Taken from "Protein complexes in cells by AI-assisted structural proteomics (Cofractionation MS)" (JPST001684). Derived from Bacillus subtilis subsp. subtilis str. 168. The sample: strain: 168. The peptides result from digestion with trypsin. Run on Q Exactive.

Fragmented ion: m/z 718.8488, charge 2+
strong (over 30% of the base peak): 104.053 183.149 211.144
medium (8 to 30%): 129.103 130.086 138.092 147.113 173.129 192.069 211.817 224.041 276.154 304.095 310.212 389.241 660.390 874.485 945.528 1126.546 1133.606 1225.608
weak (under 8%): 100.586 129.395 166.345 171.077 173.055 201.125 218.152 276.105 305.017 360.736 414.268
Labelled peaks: y1 +K = 147.113, y2 +E = 276.154, y3 +L = 389.241, y6 +SAI = 660.390, y8 +DV = 874.485, y9 +A = 945.528, y11 +ST = 1133.606, b2 +DG = 173.055, b3 +M = 304.095, y1-H2O = 129.103, y1-NH3 = 130.086, immonium M = 104.053
Peptide matches:
* DGMSTADVSAILEK (prob. 0.99)
Modifications: none
Molecular formula: C59H101N15O24S
Precursor error: -2.4 ppm
Share of listed intensity explained: 44%
Cleavages seen: 8 of 13
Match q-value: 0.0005
Protein match: Uncharacterized protein YqzC (yqzC, O32023)
Protein positions: 96-109
Species: Bacillus subtilis
Residues whose order the peaks leave open: D1-G2, S4-T5, D7-V8, S9-I11